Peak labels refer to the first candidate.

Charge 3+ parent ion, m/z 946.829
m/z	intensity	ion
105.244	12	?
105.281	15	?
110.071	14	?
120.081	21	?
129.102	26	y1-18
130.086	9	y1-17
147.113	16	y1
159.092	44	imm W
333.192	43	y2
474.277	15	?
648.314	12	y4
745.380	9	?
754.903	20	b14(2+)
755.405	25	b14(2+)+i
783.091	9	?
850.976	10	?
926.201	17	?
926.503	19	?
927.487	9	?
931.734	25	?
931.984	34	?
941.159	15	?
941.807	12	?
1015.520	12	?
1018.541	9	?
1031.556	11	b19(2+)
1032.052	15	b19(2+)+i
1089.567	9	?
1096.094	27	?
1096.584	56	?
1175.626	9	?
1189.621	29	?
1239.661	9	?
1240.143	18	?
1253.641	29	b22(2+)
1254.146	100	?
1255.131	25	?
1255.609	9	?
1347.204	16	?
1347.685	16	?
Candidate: TALSCPVRQALRPDLETPIEWEWK
Reliability: probable
Lower-ranked matches: n/a
Mods: none
Chemical formula: C128H200N34O37S
Explained intensity: 30%
Species: Akkermansia muciniphila
Order not shown by the fragments: T1-D14, L15-I19, W21-E22

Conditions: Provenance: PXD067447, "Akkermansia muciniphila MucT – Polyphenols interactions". Taxon: Akkermansia muciniphila ATCC BAA-835. Sample details: strain: MucT (ATCC BAA-835); material: cells; medium: basal medium; treatment: vehicle control; time: 21 h. Digestion of the proteins employed trypsin. The mass spectrometer used was Orbitrap Exploris 480, with HCD as the fragmentation method.